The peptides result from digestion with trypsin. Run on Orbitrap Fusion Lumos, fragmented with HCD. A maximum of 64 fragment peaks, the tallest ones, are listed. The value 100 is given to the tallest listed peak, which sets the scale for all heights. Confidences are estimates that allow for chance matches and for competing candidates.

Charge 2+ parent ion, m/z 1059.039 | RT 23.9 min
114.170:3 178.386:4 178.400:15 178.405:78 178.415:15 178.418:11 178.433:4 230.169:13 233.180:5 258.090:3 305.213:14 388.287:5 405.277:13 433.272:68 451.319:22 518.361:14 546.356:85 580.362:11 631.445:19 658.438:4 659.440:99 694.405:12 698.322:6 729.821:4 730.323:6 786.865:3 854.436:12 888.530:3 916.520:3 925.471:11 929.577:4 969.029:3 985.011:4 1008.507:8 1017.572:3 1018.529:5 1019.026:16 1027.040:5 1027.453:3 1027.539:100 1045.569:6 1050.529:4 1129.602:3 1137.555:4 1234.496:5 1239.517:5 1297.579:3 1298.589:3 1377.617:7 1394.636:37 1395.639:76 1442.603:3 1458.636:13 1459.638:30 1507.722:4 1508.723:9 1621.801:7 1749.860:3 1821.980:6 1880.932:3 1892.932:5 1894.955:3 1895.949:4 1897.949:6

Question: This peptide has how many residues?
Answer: The peptide has 12 residues.

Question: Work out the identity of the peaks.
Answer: 659.440 b3, 546.356 b2, 433.272 b1, 1394.636 y9-CH4SO, 451.319 y1, 631.445 a3, 305.213 intact tag, 518.361 a2, 1458.636 y9, 405.277 a1, 694.405 y3, 854.436 y4, 580.362 y2, 925.471 y5, 1008.507 y6-CH4SO, 1045.569 b6, 730.323 y9++ iso1, 1027.040 p-CH4SO++, 729.821 y9++, 1137.555 y7-CH4SO, 1050.529 p-NH3++, 1507.722 y10-CH4SO, 916.520 b5, 888.530 a5, 1017.572 a6, 1298.589 y8-CH4SO iso1, 258.090 internal PC(+57.02), 1297.579 y8-CH4SO

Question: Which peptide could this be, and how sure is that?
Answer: (+304.21)-QLLPC(+57.02)EM(+15.99)AC(+57.02)NEK(+304.21), probability 99%

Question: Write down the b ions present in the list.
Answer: b1, b2, b3, b5 and b6.